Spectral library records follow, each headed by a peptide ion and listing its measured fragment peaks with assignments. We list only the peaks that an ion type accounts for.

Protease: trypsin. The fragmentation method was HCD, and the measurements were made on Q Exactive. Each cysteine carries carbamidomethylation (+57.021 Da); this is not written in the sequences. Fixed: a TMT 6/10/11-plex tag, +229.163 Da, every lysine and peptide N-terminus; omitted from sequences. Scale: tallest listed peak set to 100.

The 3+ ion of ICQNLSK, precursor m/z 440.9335
(101.0723, 11) Q immonium
(133.0445, 12) C(cam) immonium
(230.1726, 96) tag ion
(315.2626, 29) a1+
(343.2578, 76) b1+
(376.2796, 99) y1+
(463.3123, 100) y2+
(475.2942, 14) a2+
(503.2904, 62) b2+
(576.3982, 16) y3+
(603.3546, 11) a3+
(631.3494, 30) b3+
(673.4166, 4) y4-NH3+
(690.4399, 6) y4+
(717.3976, 14) a4+
(745.3935, 23) b4+
Conf.: 0.99

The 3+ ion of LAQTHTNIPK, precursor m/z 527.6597
(110.0727, 75) H immonium
(211.1213, 2) int(TH-CO)
(216.1003, 5) int(TN)
(221.1057, 3) int(TH-H2O)
(230.1725, 38) tag ion
(237.1700, 6) y2++
(239.1160, 4) int(TH)
(315.2620, 5) a1+
(343.2580, 11) b1+
(376.2794, 23) y1+
(390.7363, 12) b5++
(414.2957, 12) b2+
(432.2550, 18) b6-H2O++
(441.2607, 12) b6++
(473.3331, 100) y2+
(489.2780, 11) b7-H2O++
(498.2809, 11) b7++
(514.3620, 5) a3+
(542.3549, 26) b3+
(586.4168, 5) y3+
(615.4089, 7) a4+
(625.3936, 8) b4-H2O+
(643.4035, 38) b4+
(700.4593, 4) y4+
(801.5076, 5) y5+
Conf.: 0.99

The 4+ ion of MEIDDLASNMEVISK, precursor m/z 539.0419
(102.0564, 17) E immonium
(104.0544, 9) M immonium
(201.1258, 9) int(IS)
(202.0845, 10) int(SN)
(229.1213, 6) int(ID)
(230.1728, 29) tag ion
(231.0634, 7) int(DD)
(261.0930, 7) int(ME)
(344.1491, 4) int(IDD)
(361.2144, 8) b1+
(376.2794, 60) y1+
(462.2643, 4) a2+
(463.3126, 100) y2+
(490.2585, 44) b2+
(576.3979, 35) y3+
(603.3427, 13) b3+
(675.4649, 12) y4+
(718.3708, 18) b4+
(804.5087, 7) y5+
(815.3819, 5) b5-H2O+
(833.3990, 85) b5+
(946.4777, 11) b6+
(1017.5187, 8) b7+
(1086.5360, 7) b8-H2O+
Conf.: 0.99

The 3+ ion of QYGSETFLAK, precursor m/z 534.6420
(102.0565, 12) E immonium
(120.0823, 100) F immonium
(136.0772, 9) Y immonium
(230.1727, 47) tag ion
(280.7049, 2) y3++
(330.2376, 9) a1+
(358.2323, 27) b1+
(376.2796, 56) y1+
(447.3174, 98) y2+
(493.3011, 3) a2+
(521.2977, 13) b2+
(560.4030, 36) y3+
(578.3199, 28) b3+
(637.3571, 6) a4+
(647.3439, 7) b4-H2O+
(665.3526, 20) b4+
(707.4727, 9) y4+
(766.4016, 10) a5+
(776.3845, 3) b5-H2O+
(794.3962, 32) b5+
(867.4492, 9) a6+
(877.4337, 25) b6-H2O+
(895.4444, 21) b6+
(1024.5015, 2) b7-H2O+
(1042.5085, 4) b7+
Conf.: 0.99